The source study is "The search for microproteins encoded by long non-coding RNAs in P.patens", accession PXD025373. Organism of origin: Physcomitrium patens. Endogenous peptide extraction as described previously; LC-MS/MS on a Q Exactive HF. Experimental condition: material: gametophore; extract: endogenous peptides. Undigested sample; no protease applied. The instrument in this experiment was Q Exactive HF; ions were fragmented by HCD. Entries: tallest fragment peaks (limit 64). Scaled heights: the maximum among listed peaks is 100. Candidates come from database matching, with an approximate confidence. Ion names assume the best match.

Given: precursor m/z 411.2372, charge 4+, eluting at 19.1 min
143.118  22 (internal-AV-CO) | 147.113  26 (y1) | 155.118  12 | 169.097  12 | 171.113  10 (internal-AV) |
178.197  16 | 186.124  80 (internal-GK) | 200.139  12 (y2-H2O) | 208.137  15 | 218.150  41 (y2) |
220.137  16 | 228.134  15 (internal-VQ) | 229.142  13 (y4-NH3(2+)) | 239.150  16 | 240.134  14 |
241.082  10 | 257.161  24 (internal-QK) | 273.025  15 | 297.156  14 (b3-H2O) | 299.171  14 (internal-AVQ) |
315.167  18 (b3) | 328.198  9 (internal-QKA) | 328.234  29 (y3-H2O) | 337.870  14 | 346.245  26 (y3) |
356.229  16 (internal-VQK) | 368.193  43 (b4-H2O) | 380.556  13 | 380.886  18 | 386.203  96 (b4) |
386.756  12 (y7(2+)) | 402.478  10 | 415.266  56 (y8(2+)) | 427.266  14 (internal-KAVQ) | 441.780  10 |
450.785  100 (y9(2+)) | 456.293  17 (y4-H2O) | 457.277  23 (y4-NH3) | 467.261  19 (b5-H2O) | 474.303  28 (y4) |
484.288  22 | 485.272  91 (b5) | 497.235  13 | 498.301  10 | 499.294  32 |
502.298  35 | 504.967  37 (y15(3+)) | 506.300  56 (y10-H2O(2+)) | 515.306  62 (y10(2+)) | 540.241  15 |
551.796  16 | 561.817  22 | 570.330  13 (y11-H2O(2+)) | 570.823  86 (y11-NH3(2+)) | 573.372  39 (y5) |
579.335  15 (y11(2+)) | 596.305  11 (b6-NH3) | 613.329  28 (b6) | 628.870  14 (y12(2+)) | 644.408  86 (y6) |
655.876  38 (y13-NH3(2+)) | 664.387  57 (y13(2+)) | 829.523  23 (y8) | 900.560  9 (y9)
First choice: [Acetyl]-SGKAVQEAGKAVQKAK [99%]
Elemental formula: C70H124N22O23; Matched intensity: 80%; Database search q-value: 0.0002; Organism: Physcomitrium patens; Residues whose order the peaks leave open: G2-K3